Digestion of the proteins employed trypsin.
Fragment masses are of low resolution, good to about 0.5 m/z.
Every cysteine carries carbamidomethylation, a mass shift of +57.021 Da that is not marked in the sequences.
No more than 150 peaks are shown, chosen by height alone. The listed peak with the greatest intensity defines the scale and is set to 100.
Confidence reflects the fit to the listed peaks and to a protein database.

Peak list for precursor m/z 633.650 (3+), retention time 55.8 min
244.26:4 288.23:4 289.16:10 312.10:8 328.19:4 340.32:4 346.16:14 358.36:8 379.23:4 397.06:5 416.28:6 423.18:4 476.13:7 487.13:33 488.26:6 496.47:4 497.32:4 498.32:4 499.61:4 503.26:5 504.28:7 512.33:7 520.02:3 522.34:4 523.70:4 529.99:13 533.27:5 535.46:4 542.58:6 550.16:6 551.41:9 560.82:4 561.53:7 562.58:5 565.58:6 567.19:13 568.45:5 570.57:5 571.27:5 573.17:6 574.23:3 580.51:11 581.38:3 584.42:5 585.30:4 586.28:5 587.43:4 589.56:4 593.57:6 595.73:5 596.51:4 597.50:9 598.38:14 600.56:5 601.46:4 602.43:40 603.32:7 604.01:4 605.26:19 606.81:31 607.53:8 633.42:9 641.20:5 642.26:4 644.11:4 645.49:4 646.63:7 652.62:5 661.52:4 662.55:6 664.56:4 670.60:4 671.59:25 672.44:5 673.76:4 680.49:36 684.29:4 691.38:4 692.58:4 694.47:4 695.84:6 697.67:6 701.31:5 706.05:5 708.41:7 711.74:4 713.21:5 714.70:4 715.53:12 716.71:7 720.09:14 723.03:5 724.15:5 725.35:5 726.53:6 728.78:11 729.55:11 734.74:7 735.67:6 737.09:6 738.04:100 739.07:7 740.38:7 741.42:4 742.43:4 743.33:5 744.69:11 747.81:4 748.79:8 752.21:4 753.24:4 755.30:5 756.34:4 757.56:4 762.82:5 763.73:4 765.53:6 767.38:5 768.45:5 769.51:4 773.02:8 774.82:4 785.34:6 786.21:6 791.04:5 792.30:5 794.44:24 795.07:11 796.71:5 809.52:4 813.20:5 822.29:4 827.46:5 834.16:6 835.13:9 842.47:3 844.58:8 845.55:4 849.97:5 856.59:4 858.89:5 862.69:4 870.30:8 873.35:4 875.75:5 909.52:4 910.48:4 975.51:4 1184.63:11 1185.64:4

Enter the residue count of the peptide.
A total of 16 residues.

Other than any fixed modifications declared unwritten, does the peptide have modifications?
Yes. Modification(s): cyclisation to pyroglutamate on the N-terminus.

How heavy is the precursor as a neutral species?
The calculation (m/z − 1.00728) × 3 returns 1897.928 Da.

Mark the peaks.
288.23 -> y2+ +LR | 416.28 -> y3+ +K | 602.43 -> y5+ +DA | 715.53 -> y6+ +I | 844.58 -> y7+ +E | 487.13 -> y8++ +K | 551.41 -> y9++ +E | 680.49 -> y11++ +EE | 738.04 -> y12++ +D | 794.44 -> y13++ +L | 312.10 -> b3+ +(-17.03)-QAE | 1184.63 -> b10+ | 606.81 -> y10-H2O++ | 671.59 -> y11-H2O++ | 603.32 -> y5+ 13C | 716.71 -> y6+ 13C | 845.55 -> y7+ 13C | 1185.64 -> b10+ 13C

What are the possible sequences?
(-17.03)-QAELDEEEKEIDAKLR
How sure: confident, 99%

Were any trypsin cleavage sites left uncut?
2 skipped, after K9 and K14.

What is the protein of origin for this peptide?
Protein piccolo (Pclo, Q9QYX7, Mus musculus), residues 3712 to 3727 (shared; other genes: 1).

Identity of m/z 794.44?
m/z 794.44: y13++, the last 13 residues (LDEEEKEIDAKLR), charge 2+.